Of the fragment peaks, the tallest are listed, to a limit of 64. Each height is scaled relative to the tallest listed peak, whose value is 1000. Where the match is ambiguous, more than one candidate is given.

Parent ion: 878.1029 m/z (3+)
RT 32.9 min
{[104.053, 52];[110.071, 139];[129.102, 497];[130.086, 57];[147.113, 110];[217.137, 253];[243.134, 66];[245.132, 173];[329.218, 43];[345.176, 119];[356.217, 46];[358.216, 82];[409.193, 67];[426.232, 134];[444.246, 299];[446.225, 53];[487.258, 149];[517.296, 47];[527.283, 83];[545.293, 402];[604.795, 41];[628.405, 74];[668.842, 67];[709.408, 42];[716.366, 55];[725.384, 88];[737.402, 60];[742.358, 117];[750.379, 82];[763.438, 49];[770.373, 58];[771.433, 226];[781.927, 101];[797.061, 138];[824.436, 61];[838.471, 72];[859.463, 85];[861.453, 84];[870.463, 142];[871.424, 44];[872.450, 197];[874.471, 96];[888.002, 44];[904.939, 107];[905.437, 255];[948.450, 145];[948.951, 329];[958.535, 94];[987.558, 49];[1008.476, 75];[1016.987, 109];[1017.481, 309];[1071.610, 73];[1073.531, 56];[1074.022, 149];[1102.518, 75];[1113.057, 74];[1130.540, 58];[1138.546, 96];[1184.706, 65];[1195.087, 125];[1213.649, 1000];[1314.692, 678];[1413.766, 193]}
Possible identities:
1) MILELHSPLDMHLHLRDGDMMK | fairly confident
Calculated monoisotopic mass: 2631.2794 Da; Precursor mass error: +2.8 ppm; Share of listed intensity explained: 27%; Bonds covered: 10 of 21; From protein: Dihydroorotase (pyrC, B2UP66); Residues: 1-22; Protein's organism: Akkermansia muciniphila
Peak labels: 129.102 (y(1)-H2O) | 217.137 (a(2)) | 245.132 (b(2)) | 487.258 (b(4)) | 948.450 (y(16)^2+) | 110.071 (Imm-H) | 742.358 (y(12)^2+) | 147.113 (y(1)) | 1016.987 (y(17)^2+) | 904.939 (y(15)^2+) | 358.216 (b(3)) | 1008.476 (y(17)-NH3^2+) | 1102.518 (y(9)) | 409.193 (y(3)) | 824.436 (b(7)) | 737.402 (b(6)) | 130.086 (y(1)-NH3) | 1073.531 (y(18)^2+) | 104.053 (Imm-M) | 356.217 (int(ILE)) | 709.408 (a(6))
Probable co-eluting peptide: KGFNNTRFQDKILIVNLSQLER (3+), giving 859.463 (y(7)) | 958.535 (y(8)) | 1071.610 (y(9)) | 1184.706 (y(10))

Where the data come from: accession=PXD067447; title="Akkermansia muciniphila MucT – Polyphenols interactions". The sample under study is from Akkermansia muciniphila ATCC BAA-835. Experimental condition: strain: MucT (ATCC BAA-835); material: cells; medium: basal medium; treatment: vehicle control; time: 21 h. Enzyme: trypsin. Setup: Orbitrap Exploris 480, HCD.